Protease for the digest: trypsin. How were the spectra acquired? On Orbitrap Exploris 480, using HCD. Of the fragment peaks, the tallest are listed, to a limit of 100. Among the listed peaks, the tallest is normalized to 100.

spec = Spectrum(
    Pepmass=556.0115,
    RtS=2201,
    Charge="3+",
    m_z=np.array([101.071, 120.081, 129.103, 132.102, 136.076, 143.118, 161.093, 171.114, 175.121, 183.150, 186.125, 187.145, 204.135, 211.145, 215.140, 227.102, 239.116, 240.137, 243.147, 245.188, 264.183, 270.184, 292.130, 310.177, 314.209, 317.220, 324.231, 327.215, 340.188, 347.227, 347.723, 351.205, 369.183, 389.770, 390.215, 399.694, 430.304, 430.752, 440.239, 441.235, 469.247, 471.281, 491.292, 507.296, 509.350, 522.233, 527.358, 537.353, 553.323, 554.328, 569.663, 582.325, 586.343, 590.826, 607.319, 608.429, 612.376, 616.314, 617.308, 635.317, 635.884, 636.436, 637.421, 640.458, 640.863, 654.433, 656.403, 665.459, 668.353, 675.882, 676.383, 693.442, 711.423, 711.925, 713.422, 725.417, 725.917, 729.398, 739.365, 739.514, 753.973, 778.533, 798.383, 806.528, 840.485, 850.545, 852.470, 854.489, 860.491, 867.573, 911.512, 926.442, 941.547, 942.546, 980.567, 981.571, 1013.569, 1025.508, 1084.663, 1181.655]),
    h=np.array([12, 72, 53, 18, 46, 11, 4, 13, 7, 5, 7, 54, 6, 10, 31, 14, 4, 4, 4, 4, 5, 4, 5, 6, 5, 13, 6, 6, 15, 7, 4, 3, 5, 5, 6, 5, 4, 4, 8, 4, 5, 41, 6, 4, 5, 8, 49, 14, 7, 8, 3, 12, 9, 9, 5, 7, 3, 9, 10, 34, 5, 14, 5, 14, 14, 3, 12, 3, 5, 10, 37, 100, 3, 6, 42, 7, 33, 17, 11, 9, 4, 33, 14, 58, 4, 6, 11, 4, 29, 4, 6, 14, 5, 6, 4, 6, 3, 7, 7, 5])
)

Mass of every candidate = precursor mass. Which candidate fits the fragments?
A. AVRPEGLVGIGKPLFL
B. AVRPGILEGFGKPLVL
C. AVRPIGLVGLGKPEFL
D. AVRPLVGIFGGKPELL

It is D, AVRPLVGIFGGKPELL. The b and y ion matches total 3 for A, 3 for B, 7 for C and 14 for D.

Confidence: confident, 99%
Ion assignments: 693.442 -> b7+; 120.081 -> imm(F); 806.528 -> b8+; 713.422 -> y7+; 471.281 -> y4+; 778.533 -> a8+; 860.491 -> y8+; 132.102 -> y1+; 340.188 -> internal PEL; 537.353 -> b5+; 171.114 -> b2+; 656.403 -> y6+; 143.118 -> a2+; 347.227 -> b7++; 711.925 -> b14++ isotope; 327.215 -> b3+; 390.215 -> internal FGGK; 245.188 -> y2+; 430.752 -> y8++; 270.184 -> internal LVG; 507.296 -> y10-NH3++; 243.147 -> internal GGK; 1013.569 -> y10-NH3+; 711.423 -> b14++